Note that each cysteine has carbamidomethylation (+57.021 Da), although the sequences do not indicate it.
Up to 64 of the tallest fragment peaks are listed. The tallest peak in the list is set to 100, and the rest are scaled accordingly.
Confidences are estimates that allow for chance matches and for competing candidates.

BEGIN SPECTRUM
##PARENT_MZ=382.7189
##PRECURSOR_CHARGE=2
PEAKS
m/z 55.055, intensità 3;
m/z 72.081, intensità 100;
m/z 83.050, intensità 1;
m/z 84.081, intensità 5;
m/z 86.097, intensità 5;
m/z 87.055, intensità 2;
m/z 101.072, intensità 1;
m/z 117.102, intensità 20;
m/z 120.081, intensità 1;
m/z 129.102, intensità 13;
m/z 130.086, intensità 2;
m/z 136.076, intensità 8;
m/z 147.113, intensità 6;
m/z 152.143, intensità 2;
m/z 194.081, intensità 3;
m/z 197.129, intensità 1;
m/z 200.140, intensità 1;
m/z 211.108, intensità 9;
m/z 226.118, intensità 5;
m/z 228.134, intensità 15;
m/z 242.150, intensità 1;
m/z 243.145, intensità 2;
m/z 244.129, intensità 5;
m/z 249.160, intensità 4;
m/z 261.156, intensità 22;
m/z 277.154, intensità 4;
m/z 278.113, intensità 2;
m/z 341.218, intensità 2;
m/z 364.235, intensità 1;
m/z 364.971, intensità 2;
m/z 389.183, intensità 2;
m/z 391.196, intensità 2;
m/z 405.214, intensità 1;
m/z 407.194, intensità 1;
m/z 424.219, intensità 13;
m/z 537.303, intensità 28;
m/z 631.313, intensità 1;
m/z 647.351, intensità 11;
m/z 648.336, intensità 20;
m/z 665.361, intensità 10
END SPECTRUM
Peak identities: 147.113 y1, 261.156 y2, 424.219 y3, 537.303 y4, 665.361 y6, 228.134 b3, 341.218 b4, 129.102 y1-H2O, 130.086 y1-NH3, 243.145 y2-H2O, 244.129 y2-NH3, 407.194 y3-NH3, 648.336 y6-NH3, 200.140 a3, 242.150 int(AGI), 249.160 int(IY-CO), 277.154 int(IY), 278.113 int(YN), 391.196 int(IYN), 405.214 int(AGIY), 72.081 imm(V), 84.081 imm(K-NH3), 86.097 imm(L/I), 87.055 imm(N), 136.076 imm(Y)
Peptide candidates: {"VAGIYNK": "tentative", "VAGINYK": "doubtful"}
These differ by one swap of neighbours.

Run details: Species sampled: Flavobacterium johnsoniae. The sample: strain: CJ1827 (streptomycin-resistant derivative of ATCC 17061); material: cell lysate; medium: Casitone Yeast Extract (CYE); extract: anti-GFP co-immunoprecipitation after DSSO cross-linking. Proteolytic enzyme: trypsin. Instrument used: Q Exactive Plus. Note that fragments of known charge are reported as if singly charged.